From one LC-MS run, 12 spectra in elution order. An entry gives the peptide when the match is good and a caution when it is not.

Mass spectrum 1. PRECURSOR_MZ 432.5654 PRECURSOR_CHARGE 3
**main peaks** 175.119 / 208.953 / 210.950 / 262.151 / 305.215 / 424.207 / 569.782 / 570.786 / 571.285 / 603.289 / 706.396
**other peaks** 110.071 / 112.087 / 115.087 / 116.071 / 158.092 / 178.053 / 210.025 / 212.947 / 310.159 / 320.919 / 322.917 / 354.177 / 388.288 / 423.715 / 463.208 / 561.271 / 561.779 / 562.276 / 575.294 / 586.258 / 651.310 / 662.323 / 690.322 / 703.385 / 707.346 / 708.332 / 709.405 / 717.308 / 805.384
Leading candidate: EK(tmtpro)DRQC(cam)R (0.70)
Ion assignments:
  175.119 y1
  463.208 y3
  310.159 y4++
  158.092 y1-NH3
  717.308 y5-NH3
  112.087 imm. R-NH3
  305.215 tag ion

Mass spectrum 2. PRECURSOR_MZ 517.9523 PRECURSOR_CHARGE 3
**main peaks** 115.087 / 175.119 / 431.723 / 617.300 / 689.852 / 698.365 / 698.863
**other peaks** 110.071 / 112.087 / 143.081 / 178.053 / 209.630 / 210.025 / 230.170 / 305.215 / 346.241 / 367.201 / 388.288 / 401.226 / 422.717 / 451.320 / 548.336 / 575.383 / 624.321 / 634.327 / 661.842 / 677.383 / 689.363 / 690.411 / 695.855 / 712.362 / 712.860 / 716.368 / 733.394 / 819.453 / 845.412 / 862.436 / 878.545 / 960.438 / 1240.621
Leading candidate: AAK(tmtpro)DEVSESRR (0.99)
Modifications: a TMTpro tag on K3
Share of listed intensity explained: 50%
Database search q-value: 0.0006
Ion assignments:
  175.119 y1
  209.630 y3++
  634.327 y5
  733.394 y6
  367.201 y6++
  862.436 y7
  431.723 y7++
  143.081 b2
  575.383 b3
  690.411 b4
  819.453 b5
  689.363 b10++
  401.226 y3-NH3
  617.300 y5-NH3
  716.368 y6-NH3
  845.412 y7-NH3
  422.717 y7-H2O++
  960.438 y8-NH3
  115.087 a2
  548.336 int(K(tmtpro)D)
  677.383 int(K(tmtpro)DE)
  112.087 imm. R-NH3
  305.215 tag ion

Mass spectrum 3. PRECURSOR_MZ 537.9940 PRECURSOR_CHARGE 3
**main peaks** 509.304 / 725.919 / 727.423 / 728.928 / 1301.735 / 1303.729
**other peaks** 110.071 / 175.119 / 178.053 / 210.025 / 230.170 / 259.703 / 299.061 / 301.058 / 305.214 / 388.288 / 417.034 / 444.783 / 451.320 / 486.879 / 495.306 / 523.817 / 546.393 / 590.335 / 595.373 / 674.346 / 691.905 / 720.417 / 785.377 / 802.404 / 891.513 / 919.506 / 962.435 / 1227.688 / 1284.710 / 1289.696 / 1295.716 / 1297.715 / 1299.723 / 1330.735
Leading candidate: K(tmtpro)IARDEGSK(tmtpro) (0.70); else (tmtpro)-KIARDEGSK(tmtpro) (0.10)
The site of the modification is ambiguous.
Ion assignments under the best match:
  451.320 y1
  595.373 y3
  590.335 y8++
  546.393 b2
  444.783 b5++
  509.304 b6++
  305.214 tag ion

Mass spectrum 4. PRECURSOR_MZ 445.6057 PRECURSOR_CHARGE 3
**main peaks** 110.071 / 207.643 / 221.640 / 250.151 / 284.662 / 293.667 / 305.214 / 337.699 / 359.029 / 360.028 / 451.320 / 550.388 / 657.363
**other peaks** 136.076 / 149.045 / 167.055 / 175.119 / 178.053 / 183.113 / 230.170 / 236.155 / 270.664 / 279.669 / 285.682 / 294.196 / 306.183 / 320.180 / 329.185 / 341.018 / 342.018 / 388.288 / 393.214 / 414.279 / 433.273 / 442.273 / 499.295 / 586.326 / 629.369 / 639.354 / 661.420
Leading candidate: (tmtpro)-HGSAQVK(tmtpro) (0.99)
Modifications: a TMTpro tag on the N-terminus and a TMTpro tag on K7
Share of listed intensity explained: 58%
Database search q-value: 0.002
Specificity: one end was not made by the enzyme
Ion assignments:
  451.320 y1
  550.388 y2
  442.273 b1
  221.640 b1++
  499.295 b2
  250.151 b2++
  586.326 b3
  293.667 b3++
  657.363 b4
  329.185 b4++
  393.214 b5++
  661.420 y3-NH3
  284.662 b3-H2O++
  639.354 b4-H2O
  320.180 b4-H2O++
  414.279 a1
  629.369 a4
  110.071 imm. H
  305.214 tag ion

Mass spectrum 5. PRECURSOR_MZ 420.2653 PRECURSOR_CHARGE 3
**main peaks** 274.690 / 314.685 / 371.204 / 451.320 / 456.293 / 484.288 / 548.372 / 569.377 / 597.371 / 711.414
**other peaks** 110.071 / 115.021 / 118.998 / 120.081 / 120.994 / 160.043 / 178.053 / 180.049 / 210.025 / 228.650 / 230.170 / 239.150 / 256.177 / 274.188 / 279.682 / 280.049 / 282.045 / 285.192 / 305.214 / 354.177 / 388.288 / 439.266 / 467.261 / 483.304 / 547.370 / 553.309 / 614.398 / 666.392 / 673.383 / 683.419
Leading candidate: VRDLLNPK(tmtpro) (0.99)
Modifications: a TMTpro tag on K8
Share of listed intensity explained: 71%
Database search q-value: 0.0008
Ion assignments:
  451.320 y1
  548.372 y2
  274.690 y2++
  256.177 b2
  371.204 b3
  484.288 b4
  597.371 b5
  711.414 b6
  239.150 b2-NH3
  120.081 b2-NH3++
  354.177 b3-NH3
  467.261 b4-NH3
  456.293 a4
  569.377 a5
  683.419 a6
  305.214 tag ion

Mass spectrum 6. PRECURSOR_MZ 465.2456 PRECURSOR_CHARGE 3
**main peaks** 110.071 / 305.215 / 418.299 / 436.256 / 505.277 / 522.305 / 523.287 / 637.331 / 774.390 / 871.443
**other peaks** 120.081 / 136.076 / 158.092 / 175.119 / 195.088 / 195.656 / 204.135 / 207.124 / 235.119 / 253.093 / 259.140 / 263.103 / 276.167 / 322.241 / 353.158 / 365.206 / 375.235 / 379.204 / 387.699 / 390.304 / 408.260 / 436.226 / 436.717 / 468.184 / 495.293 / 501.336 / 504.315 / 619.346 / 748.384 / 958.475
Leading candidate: (tmtpro)-MSPHDFVTR (0.99)
Modifications: a TMTpro tag on the N-terminus
Share of listed intensity explained: 79%
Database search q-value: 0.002
Specificity: one end was not made by the enzyme
Ion assignments:
  175.119 y1
  276.167 y2
  375.235 y3
  522.305 y4
  637.331 y5
  774.390 y6
  387.699 y6++
  871.443 y7
  436.226 y7++
  958.475 y8
  436.256 b1
  523.287 b2
  379.204 b4++
  436.717 b5++
  158.092 y1-NH3
  259.140 y2-NH3
  505.277 b2-H2O
  408.260 a1
  495.293 a2
  207.124 int(PH-CO)
  235.119 int(PH)
  253.093 int(HD)
  263.103 int(DF)
  110.071 imm. H
  120.081 imm. F
  305.215 tag ion

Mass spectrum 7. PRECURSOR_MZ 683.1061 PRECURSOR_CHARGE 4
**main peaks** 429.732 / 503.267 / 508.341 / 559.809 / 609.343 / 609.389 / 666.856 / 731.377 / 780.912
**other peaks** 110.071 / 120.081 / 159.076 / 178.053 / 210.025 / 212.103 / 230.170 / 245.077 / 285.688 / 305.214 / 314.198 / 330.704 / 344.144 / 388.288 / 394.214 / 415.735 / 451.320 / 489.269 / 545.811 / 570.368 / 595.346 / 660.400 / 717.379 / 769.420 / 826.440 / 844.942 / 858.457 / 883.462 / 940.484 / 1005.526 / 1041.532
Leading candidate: (tmtpro)-KHGC(cam)AFLVDEVQTGGGC(cam)TGK(tmtpro) (0.70); else K(tmtpro)HGC(cam)AFLVDEVQTGGGC(cam)TGK(tmtpro) (0.30)
The site of the modification is ambiguous.
Ion assignments under the best match:
  451.320 y1
  508.341 y2
  609.389 y3
  769.420 y4
  826.440 y5
  883.462 y6
  940.484 y7
  1041.532 y8
  570.368 b2
  285.688 b2++
  314.198 b3++
  394.214 b4++
  858.457 b5
  429.732 b5++
  1005.526 b6
  503.267 b6++
  559.809 b7++
  609.343 b8++
  666.856 b9++
  731.377 b10++
  780.912 b11++
  844.942 b12++
  159.076 int(TG)
  245.077 int(DE)
  344.144 int(VDE)
  110.071 imm. H
  120.081 imm. F
  305.214 tag ion

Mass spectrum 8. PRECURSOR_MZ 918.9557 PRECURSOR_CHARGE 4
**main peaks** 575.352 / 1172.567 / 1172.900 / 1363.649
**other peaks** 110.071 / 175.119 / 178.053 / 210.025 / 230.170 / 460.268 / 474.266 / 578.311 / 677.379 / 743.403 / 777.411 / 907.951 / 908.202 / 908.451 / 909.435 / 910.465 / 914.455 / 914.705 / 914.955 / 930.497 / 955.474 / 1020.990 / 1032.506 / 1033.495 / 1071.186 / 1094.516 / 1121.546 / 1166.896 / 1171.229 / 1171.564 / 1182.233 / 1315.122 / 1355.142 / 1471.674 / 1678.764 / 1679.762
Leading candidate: (tmtpro)-SADVNRPPGSTVYTC(cam)MLNQRGGTESDLTVSR (0.90)
Modifications: a TMTpro tag on the N-terminus and carbamidomethylation on C15
Share of listed intensity explained: 51%
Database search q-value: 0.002
Specificity: one end was not made by the enzyme
Ion assignments:
  175.119 y1
  575.352 y5
  777.411 y7
  1121.546 y11
  1094.516 y19++
  1315.122 y24++
  1363.649 y25++
  909.435 y25+++
  1032.506 y28+++
  578.311 b3
  677.379 b4
  474.266 b6++
  743.403 b12++
  955.474 b15++
  1020.990 b16++
  1033.495 b26+++
  1071.186 b27+++
  1166.896 b30+++
  1355.142 y25-NH3++
  930.497 b6-NH3
  914.455 p-H2O++++
  914.705 p-NH3++++
  914.955 p-NH3++++ isotope

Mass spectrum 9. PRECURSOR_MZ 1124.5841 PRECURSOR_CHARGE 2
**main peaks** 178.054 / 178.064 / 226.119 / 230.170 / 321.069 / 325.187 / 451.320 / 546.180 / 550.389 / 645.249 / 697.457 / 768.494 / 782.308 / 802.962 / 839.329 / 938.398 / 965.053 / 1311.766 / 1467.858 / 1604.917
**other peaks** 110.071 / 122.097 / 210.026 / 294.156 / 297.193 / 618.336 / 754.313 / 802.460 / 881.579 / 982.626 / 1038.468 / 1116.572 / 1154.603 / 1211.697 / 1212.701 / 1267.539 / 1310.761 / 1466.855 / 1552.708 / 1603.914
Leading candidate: C(cam)C(cam)PQVHGVVNDTIAFVK(tmtpro) (0.99)
Modifications: carbamidomethylation on C1, carbamidomethylation on C2 and a TMTpro tag on K17
Share of listed intensity explained: 70%
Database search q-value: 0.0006
Ion assignments:
  451.320 y1
  550.389 y2
  697.457 y3
  768.494 y4
  881.579 y5
  982.626 y6
  1211.697 y8
  1310.761 y9
  1466.855 y11
  1603.914 y12
  802.460 y12++
  321.069 b2
  546.180 b4
  645.249 b5
  782.308 b6
  839.329 b7
  938.398 b8
  754.313 a6
  226.119 int(PQ)
  294.156 int(VHG)
  325.187 int(PQV)
  618.336 int(PQVHGV)
  110.071 imm. H
  1212.701 y8 isotope
  1311.766 y9 isotope

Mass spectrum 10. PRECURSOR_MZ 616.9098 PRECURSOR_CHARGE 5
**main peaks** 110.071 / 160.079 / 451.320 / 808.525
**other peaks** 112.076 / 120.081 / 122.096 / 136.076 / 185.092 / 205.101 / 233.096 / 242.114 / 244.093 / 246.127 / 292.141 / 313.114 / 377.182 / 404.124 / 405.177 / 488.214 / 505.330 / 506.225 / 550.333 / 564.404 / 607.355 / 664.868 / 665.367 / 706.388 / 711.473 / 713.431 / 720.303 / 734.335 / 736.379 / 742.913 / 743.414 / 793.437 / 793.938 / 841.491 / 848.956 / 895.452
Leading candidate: MTPSGYTLDQC(cam)IQTGVDNPGHPFIK(tmtpro) (0.90)
Modifications: carbamidomethylation on C11 and a TMTpro tag on K25
Share of listed intensity explained: 71%
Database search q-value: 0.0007
Ion assignments:
  451.320 y1
  564.404 y2
  711.473 y3
  808.525 y4
  550.333 y7++
  607.355 y8++
  664.868 y9++
  742.913 y11++
  793.437 y12++
  233.096 b2
  848.956 y13-NH3++
  720.303 b7-H2O
  205.101 a2
  185.092 int(PS)
  242.114 int(PSG)
  244.093 int(DQ)
  292.141 int(PGH)
  404.124 int(DQC(cam))
  405.177 int(PSGY)
  506.225 int(PSGYT)
  110.071 imm. H
  120.081 imm. F
  136.076 imm. Y
  665.367 y9++ isotope
  743.414 y11++ isotope
  793.938 y12++ isotope

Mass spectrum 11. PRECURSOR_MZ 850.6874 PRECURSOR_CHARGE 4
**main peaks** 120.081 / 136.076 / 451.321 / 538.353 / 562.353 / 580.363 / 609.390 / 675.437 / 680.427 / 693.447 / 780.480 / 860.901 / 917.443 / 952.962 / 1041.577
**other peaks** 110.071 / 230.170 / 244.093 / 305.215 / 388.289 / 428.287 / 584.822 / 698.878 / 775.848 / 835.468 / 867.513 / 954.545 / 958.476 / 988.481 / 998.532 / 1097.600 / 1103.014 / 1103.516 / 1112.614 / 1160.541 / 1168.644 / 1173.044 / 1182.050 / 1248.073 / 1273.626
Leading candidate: REYDEETVRWADAVIAAGGDGTMLLAASK(tmtpro) (0.90)
Modifications: a TMTpro tag on K29
Share of listed intensity explained: 46%
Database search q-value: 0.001
Ion assignments:
  451.321 y1
  538.353 y2
  609.390 y3
  680.427 y4
  775.848 b12++
  860.901 b14++
  917.443 b15++
  952.962 b16++
  988.481 b17++
  1103.014 b20++
  1182.050 b22++
  1160.541 b9-H2O
  1173.044 b22-H2O++
  136.076 imm. Y
  305.215 tag ion
  1103.516 b20++ isotope

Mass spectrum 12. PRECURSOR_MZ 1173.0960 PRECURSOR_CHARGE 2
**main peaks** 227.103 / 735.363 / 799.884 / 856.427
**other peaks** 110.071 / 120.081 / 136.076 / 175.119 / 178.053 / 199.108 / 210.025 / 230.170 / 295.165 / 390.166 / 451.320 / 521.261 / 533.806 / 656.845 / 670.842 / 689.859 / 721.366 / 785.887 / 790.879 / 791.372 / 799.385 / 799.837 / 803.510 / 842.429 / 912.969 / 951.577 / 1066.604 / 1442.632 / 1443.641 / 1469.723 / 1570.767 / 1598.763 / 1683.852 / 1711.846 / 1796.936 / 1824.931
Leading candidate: (tmtpro)-RVFIMDNC(cam)EELIPEYL (0.99)
Modifications: a TMTpro tag on the N-terminus and carbamidomethylation on C8
Share of listed intensity explained: 82%
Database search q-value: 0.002
Specificity: one end was not made by the enzyme
Ion assignments:
  295.165 y2
  521.261 y4
  951.577 b5
  1066.604 b6
  670.842 b8++
  1469.723 b9
  735.363 b9++
  1598.763 b10
  799.884 b10++
  1711.846 b11
  856.427 b11++
  1824.931 b12
  912.969 b12++
  803.510 b4-NH3
  790.879 b10-H2O++
  791.372 b10-NH3++
  1570.767 a10
  1683.852 a11
  1796.936 a12
  199.108 int(PE-CO)
  227.103 int(PE)
  390.166 int(PEY)
  120.081 imm. F
  136.076 imm. Y

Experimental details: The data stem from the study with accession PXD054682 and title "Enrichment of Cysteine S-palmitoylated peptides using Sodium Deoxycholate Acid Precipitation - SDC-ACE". Species listed for the study: Acyrthosiphon pisum and Mus musculus. Digestion protease: trypsin. Fragmentation mode: HCD.